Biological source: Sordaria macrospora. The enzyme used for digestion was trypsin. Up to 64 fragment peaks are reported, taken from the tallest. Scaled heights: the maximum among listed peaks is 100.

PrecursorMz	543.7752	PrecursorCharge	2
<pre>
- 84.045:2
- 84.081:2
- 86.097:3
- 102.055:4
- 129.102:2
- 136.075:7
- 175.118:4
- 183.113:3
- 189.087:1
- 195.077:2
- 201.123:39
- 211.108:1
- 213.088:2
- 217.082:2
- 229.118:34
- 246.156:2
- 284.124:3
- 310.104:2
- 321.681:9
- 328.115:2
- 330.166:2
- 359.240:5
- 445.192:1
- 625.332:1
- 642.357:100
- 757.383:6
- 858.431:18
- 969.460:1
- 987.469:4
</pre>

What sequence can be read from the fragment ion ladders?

The 2+ precursor at m/z 543.7752 corresponds to a neutral mass of 1085.536 Da.

The y series is read from the C-terminus and starts from water plus a proton (19.018):
y1 175.118: +156.100 = R
y2 246.156: +71.038 = A
y3 359.240: +113.084 = L/I
y? 642.357: +283.117 = maybe P + W; order not shown
y? 757.383: +115.026 = D
y? 858.431: +101.048 = T
y? 987.469: +129.038 = E
Last y ion to MH+: 99.07 = V

Start at 1.007 (a proton) and follow the b series from the N-terminus:
b2 229.118: +228.111 = maybe D + L/I, or E + V, or M + P; order not shown
b3 330.166: +101.048 = T
b4 445.192: +115.026 = D

Combined: VETD[gap 283.117]LAR. These steps give only the mass of each gap. I and L are not distinguished.

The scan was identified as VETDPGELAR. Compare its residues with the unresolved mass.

283.117: PGE, 283.117 by calculation
Whole peptide: calculated 1085.535 Da, measured 1085.536.

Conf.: confident, 99%
Fragment ions: 175.118 is y1, 246.156 is y2, 359.240 is y3, 642.357 is y6, 321.681 is y6++, 757.383 is y7, 858.431 is y8, 987.469 is y9, 229.118 is b2, 330.166 is b3, 445.192 is b4, 625.332 is y6-NH3, 969.460 is y9-H2O, 211.108 is b2-H2O, 201.123 is a2, 189.087 is TD-CO internal, 213.088 is DP internal, 217.082 is TD internal, 284.124 is PGE internal, 84.045 is imm. E-H2O, 86.097 is imm. L/I, 102.055 is imm. E